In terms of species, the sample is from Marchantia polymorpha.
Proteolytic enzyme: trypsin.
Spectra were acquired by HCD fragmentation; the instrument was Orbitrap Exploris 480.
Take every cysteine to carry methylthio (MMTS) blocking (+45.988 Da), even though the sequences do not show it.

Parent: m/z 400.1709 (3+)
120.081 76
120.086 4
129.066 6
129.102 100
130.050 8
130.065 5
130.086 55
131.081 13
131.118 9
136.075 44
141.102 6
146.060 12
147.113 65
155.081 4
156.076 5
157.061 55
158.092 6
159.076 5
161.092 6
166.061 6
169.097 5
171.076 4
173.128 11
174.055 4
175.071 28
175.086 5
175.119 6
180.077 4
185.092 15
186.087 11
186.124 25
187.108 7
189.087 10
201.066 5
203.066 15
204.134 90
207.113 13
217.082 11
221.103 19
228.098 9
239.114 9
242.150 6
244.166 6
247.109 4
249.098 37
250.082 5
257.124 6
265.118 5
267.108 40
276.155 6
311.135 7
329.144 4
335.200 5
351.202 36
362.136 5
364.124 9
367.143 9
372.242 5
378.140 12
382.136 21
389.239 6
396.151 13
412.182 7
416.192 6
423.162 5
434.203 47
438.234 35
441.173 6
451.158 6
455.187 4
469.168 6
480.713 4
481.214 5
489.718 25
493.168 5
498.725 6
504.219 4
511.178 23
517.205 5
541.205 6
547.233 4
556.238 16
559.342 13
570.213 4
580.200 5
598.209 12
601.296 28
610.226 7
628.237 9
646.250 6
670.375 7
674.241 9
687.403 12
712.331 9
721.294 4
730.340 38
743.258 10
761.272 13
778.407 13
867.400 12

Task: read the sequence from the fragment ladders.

Precursor: m/z 400.1709; charge: 3+; neutral mass: 1197.491 Da.

The y series goes from the C-terminus, and its starting value is water plus a proton (19.018):
y1 147.113: +128.095 = K
y2 204.134: +57.021 = G
y3 351.202: +147.068 = F
y4 438.234: +87.032 = S
y5 601.296: +163.062 = Y
y6 730.340: +129.044 = E
y7 867.400: +137.060 = H
From: last y ion; to: whole peptide (MH+); difference: 331.10 = a stretch of undetermined residues

b series read N-terminus first; origin at a proton (1.007):
b2 203.066: +202.059 = possibly A + M, or D + S
b4 469.168: +266.102 = possibly E + H
b5 598.209: +129.041 = E
b6 761.272: +163.063 = Y

Given the precursor mass, the b ion at 203.066 and the y ion at 867.400 break bonds that are 129.04 apart: E

Result: [202.059 Da]EHEYSFGK, incomplete where a mass is shown.

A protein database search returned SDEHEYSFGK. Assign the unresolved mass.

- SD: calculated 202.059, observed 202.059
Whole peptide: calculated 1197.494 Da, measured 1197.491.

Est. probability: 0.99
Assignments:
imm F: 120.081
y(1)-H2O: 129.102
y(1)-NH3: 130.086
imm Y: 136.075
y(1): 147.113
a(2): 175.071
y(2)-H2O: 186.124
y(2)-NH3: 187.108
b(2): 203.066
y(2): 204.134
int(EH-CO): 239.114
int(EH-H2O): 249.098
int(EH): 267.108
y(3): 351.202
int(DEH-H2O): 364.124
int(EHE-H2O): 378.140
int(DEH): 382.136
int(EHE): 396.151
y(7) 2+: 434.203
y(4): 438.234
a(4): 441.173
b(4)-H2O: 451.158
b(4): 469.168
y(8)-H2O 2+: 489.718
y(8) 2+: 498.725
int(DEHE): 511.178
int(HEYS): 517.205
y(9)-H2O 2+: 547.233
y(9) 2+: 556.238
a(5): 570.213
b(5)-H2O: 580.200
b(5): 598.209
y(5): 601.296
y(6)-H2O: 712.331
y(6): 730.340
b(6)-H2O: 743.258
b(6): 761.272
y(7): 867.400